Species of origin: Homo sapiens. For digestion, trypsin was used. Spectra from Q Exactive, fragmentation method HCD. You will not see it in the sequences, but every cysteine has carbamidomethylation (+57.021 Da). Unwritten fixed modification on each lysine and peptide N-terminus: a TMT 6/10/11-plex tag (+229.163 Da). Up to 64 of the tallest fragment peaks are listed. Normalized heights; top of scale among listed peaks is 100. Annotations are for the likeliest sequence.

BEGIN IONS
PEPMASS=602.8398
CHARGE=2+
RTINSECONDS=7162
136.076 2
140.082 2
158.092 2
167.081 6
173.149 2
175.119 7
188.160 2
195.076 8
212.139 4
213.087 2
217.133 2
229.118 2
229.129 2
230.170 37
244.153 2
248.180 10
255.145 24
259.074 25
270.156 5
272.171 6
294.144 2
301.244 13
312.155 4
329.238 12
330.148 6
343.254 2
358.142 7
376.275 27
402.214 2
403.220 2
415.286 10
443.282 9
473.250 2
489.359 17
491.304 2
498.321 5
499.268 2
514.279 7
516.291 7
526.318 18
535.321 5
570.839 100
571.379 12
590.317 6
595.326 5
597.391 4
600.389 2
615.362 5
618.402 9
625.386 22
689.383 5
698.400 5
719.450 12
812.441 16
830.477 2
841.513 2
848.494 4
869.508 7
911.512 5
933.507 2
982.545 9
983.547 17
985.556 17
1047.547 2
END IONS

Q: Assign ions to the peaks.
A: y1+ (175.119), y2+ (272.171), y4+ (516.291), y5+ (615.362), b1+ (329.238), b2+ (443.282), b3+ (590.317), b4+ (689.383), b6+ (933.507), y1-NH3+ (158.092), y2-NH3+ (255.145), y3-NH3+ (402.214), y4-NH3+ (499.268), y6-CH4SO+ (698.400), y7-CH4SO+ (812.441), b3-CH4SO+ (526.318), b4-CH4SO+ (625.386), b6-CH4SO+ (869.508), a1+ (301.244), a2+ (415.286), precursor-CH4SO++ (570.839), tag ion (230.170)

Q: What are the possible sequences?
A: VNM[Oxidation]VPFPR
P(correct): 0.99

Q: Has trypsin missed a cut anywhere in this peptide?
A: There are none.

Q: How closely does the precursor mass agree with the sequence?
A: A theoretical m/z of 602.8391 puts the error at +1.1 ppm.

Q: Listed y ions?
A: y1, y2, y4 and y5.

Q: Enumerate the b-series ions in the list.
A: b1, b2, b3, b4 and b6.